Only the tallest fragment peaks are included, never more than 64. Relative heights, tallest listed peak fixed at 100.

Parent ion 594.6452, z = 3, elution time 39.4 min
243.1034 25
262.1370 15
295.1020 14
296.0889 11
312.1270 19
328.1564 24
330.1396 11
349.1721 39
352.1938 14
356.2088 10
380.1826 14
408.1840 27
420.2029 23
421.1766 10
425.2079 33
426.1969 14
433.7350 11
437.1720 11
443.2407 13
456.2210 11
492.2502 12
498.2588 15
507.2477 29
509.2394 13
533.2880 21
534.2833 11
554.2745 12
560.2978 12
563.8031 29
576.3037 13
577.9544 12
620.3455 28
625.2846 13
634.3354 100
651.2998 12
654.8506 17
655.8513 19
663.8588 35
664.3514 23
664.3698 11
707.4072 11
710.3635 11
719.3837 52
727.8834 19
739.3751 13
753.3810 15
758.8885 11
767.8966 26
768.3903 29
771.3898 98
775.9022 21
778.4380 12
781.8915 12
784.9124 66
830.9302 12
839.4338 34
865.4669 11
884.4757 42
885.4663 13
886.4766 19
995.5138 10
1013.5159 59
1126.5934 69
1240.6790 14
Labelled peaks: 262.1370 y2; 349.1721 y3; 420.2029 y4; 533.2880 y5; 634.3354 y6; 771.3898 y7; 884.4757 y8; 1013.5159 y9; 1126.5934 y10; 563.8031 y10²⁺; 620.3455 y11²⁺; 663.8588 y12²⁺; 727.8834 y13²⁺; 784.9124 y14²⁺; 328.1564 b3; 456.2210 b4; 753.3810 y7-H2O; 433.7350 y8-H2O²⁺; 995.5138 y9-H2O; 498.2588 y9-H2O²⁺; 654.8506 y12-H2O²⁺; 719.3837 y13-NH3²⁺; 775.9022 y14-H2O²⁺; 312.1270 NQS-H2O internal; 330.1396 NQS internal; 352.1938 LHT internal
Possible peptides: {"NVNQSLLELHTLASDK": "99%"}
Chemical formula: C76H128N22O27; Calculated mass: 1780.9319 Da; Precursor mass error: -10.2 ppm; Cleavages seen: 13 of 15; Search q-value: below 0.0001; Order taken from the database: N1-V2, D15-K16

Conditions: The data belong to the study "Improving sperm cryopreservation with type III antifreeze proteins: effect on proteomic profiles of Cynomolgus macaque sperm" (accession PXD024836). Sample conditions: organism: Macaca fascicularis; material: sperm. For digestion, trypsin was used. The mass spectrometer used for acquisition was timsTOF Pro.